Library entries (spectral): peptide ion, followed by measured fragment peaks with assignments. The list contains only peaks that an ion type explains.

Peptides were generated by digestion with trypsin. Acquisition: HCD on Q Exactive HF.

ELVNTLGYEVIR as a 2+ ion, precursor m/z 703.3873
136.076   9 [Imm-Y]
175.119   17 [y1]
214.118   13 [int. VN]
215.139   58 [a2]
216.097   12 [int. NT]
225.124   15 [b2-H2O]
243.134   72 [b2]
288.203   9 [y2]
315.165   4 [int. VNT]
324.193   8 [b3-H2O]
342.199   6 [b3]
387.271   4 [y3]
456.250   2 [b4]
516.314   3 [y4]
524.278   5 [y9-NH3++]
539.282   15 [b5-H2O]
540.274   3 [b5-NH3]
573.806   3 [y10-NH3++]
679.372   16 [y5]
736.397   100 [y6]
849.486   42 [y7]
950.527   33 [y8]
1046.553   5 [y9-H2O]
1047.554   11 [y9-NH3]
1064.574   69 [y9]
1146.612   4 [y10-NH3]
1163.640   23 [y10]
Assignment confidence: 99%

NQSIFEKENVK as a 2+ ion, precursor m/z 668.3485
129.102   31 [y1-H2O]
130.086   21 [y1-NH3]
147.113   37 [y1]
173.128   5 [int. SI-CO]
186.124   36 [int. NV-CO]
201.124   4 [int. SI]
214.119   13 [int. NV]
215.115   5 [a2]
226.081   42 [b2-NH3]
243.109   100 [b2]
246.181   6 [y2]
258.144   6 [int. EK]
312.129   40 [b3-H2O]
330.140   34 [b3]
360.225   13 [y3]
425.213   27 [b4-H2O]
489.271   7 [y4]
545.767   4 [b9++]
547.302   14 [y9++]
602.332   5 [y10-H2O++]
602.815   13 [y10-NH3++]
611.332   5 [y10++]
617.364   17 [y5]
659.355   15 [precursor-H2O++]
659.840   37 [precursor-NH3++]
729.377   4 [y6-NH3]
746.409   18 [y6]
893.471   71 [y7]
959.453   5 [b8-NH3]
1006.558   26 [y8]
1090.505   5 [b9]
1093.588   70 [y9]
1189.598   7 [b10]
Assignment confidence: 99%